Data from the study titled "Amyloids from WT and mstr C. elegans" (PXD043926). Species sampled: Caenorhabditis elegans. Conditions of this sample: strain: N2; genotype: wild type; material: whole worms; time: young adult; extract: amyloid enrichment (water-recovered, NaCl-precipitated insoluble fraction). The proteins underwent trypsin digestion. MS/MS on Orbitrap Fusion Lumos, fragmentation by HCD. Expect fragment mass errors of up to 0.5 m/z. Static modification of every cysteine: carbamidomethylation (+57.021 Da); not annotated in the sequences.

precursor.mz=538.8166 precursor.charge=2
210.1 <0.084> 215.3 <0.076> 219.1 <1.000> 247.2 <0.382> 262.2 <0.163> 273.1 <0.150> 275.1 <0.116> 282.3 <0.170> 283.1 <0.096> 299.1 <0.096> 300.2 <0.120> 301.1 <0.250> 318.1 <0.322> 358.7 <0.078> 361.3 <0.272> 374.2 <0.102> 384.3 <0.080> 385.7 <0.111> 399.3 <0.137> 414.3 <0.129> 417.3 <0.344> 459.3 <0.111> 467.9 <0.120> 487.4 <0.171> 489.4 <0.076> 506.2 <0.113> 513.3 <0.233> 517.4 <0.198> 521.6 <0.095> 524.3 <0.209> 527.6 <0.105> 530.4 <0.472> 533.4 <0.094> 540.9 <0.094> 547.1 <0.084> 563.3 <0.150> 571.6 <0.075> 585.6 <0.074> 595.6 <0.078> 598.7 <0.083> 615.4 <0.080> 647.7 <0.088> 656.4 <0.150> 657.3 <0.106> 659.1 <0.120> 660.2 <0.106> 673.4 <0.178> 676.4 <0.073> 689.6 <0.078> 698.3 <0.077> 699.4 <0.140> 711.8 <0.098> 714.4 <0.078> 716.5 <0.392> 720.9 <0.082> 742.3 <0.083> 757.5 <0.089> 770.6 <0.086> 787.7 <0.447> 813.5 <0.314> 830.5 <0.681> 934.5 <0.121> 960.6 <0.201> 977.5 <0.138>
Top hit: VFNWLVK(carb)K
Estimated confidence: 85%
Alternatives: none close
Modified residues: carbamylation on K7; Theoretical neutral mass: 1075.6179 Da; Error: +0.7 ppm; Bonds covered: 5 of 7; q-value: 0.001; Source protein: Myosin-4 (unc-54, P02566); Position in protein: 433-440; Order not fixed by the main ion series: W4-L5, K7-K8
Ions assigned:
- a_2+, 219.1
- b_2+, 247.2
- y_2-H2O+, 300.2
- y_2+, 318.1
- y_5++, 358.7
- b_3+, 361.3
- y_3-H2O+, 399.3
- y_3+, 417.3
- y_7++, 489.4
- y_5+, 716.5
- y_6-NH3+, 813.5
- y_6+, 830.5
- y_7+, 977.5